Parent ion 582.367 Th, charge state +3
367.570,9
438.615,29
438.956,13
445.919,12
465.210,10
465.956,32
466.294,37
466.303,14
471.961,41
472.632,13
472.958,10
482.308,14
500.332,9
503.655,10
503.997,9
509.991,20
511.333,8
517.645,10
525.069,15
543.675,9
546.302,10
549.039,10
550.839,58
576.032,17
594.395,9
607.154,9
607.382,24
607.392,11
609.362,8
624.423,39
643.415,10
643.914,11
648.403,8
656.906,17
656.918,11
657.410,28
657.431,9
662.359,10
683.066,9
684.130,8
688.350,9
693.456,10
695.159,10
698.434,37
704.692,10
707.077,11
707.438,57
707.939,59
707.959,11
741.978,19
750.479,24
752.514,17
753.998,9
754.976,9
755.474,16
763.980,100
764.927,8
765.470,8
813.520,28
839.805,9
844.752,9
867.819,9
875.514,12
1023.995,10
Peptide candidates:
1. RLAGLLKPGGHLVTLVT, probability 0.99
Chemical formula: C80H141N23O20
Theoretical neutral mass: 1744.0723 Da
Bonds covered: 10 of 16
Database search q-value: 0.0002
Neutral mass: 1744.079 Da
Order not fixed by the main ion series: R1-L5, P8-G10
Peak identities:
b5	511.333
b6	624.423
b7	752.514
b10^2	482.308
b11^2	550.839
b12^2	607.382
b13^2	656.918
b14^2	707.438
b15^2	763.980
b16^2	813.520
y12-NH3^2	609.362
b6-NH3	607.392
b13-NH3^2	648.403
b14-H2O^2	698.434
b15-H2O^2	754.976
b15-NH3^2	755.474
b14^2 M+1	707.939

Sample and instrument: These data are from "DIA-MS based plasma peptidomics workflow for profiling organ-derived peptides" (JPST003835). Source species: Mus musculus. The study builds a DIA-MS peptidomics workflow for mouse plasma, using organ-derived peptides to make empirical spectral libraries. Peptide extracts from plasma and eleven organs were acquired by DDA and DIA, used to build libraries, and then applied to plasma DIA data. Sample conditions: material: liver; extract: endogenous peptide extract. Enzyme field: none; sample not digested. For these measurements the instrument was timsTOF HT.